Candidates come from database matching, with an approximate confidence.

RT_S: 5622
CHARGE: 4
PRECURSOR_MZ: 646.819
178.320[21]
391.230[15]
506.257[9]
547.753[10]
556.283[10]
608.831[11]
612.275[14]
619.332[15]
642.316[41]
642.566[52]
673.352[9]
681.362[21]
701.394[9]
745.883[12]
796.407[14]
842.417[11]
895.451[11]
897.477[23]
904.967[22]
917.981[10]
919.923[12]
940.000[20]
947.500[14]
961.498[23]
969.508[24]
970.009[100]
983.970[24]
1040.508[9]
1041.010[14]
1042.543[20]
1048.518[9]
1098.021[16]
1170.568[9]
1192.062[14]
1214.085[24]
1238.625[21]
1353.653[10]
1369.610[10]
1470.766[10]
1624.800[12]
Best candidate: KGSTDFIEDTEENALNGKYPLSR
Confidence: very high
Molecular formula: C111H174N30O41; Calculated mass: 2583.2453 Da; Matched intensity: 51%; Bonds covered: 12 of 22; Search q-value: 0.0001; Neutral mass: 2583.247 Da; Order not shown by the fragments: K1-G2, S3-T4, F6-E8, N13-G17, Y19-L21
Ions assigned: p-NH3(4+) at 642.566 | p-H2O(4+) at 642.316 | c18(2+) at 983.970 | c22(2+) at 1214.085 | y12(2+) at 681.362 | z19(2+) at 1098.021 | z5 at 619.332 | c4 at 391.230 | z18(2+) iso1 at 1041.010 | y14(2+) at 796.407 | b11(2+) at 612.275 | z21(2+) at 1192.062 | c17(2+) at 919.923 | y13(2+) at 745.883 | c8 at 895.451 | z11(2+) at 608.831 | b10(2+) at 547.753 | c12 at 1369.610 | c5 at 506.257 | z12(2+) at 673.352 | c21(2+) at 1170.568 | y18(2+) at 1048.518 | z18(2+) at 1040.508

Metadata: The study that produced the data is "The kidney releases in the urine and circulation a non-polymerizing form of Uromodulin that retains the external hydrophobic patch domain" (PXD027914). Sample details: organism: Homo sapiens; method: Orbitrap Fusion Lumos, trypsin digest, EThcD. The digest was prepared with trypsin. Which fragmentation method? EThcD.